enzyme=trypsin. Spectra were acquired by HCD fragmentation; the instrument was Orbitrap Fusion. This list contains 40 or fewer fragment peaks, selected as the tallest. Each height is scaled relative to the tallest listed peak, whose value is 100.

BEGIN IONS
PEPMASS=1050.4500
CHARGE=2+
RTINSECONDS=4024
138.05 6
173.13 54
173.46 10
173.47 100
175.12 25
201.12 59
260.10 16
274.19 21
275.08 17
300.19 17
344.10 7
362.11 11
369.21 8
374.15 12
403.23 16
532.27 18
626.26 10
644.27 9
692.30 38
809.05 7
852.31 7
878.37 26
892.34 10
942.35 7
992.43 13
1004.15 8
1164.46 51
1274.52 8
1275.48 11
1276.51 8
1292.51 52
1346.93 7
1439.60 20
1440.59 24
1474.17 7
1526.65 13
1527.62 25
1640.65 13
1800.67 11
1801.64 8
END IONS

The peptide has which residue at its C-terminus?
Arginine, written R.

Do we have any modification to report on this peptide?
Yep: carbamidomethylation on C4 and carbamidomethylation on C13.

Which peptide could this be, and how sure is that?
TVVC(cam)NSFQDGNWC(cam)EEVR
ID confidence: firm, 99%
Not ruled out: none in contention

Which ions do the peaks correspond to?
b2 = 201.12, a2 = 173.13, y10 = 1292.51, y9 = 1164.46, y5 = 692.30, y6 = 878.37, y1 = 175.12, y2 = 274.19, y11 = 1439.60, y4 = 532.27, int. C(cam)N = 275.08, b3 = 300.19, y3 = 403.23, int. VC(cam) = 260.10, y13 = 1640.65, y7 = 992.43, int. VC(cam)N = 374.15, int. C(cam)NS = 362.11, y14 = 1800.67, y10-NH3 = 1275.48, y14-NH3^2 = 892.34, b6-NH3 = 644.27, y10-H2O = 1274.52, int. C(cam)NS-H2O = 344.10

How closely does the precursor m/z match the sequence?
+0.8 ppm, based on a calculated m/z of 1050.4491.

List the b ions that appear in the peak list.
b2 and b3.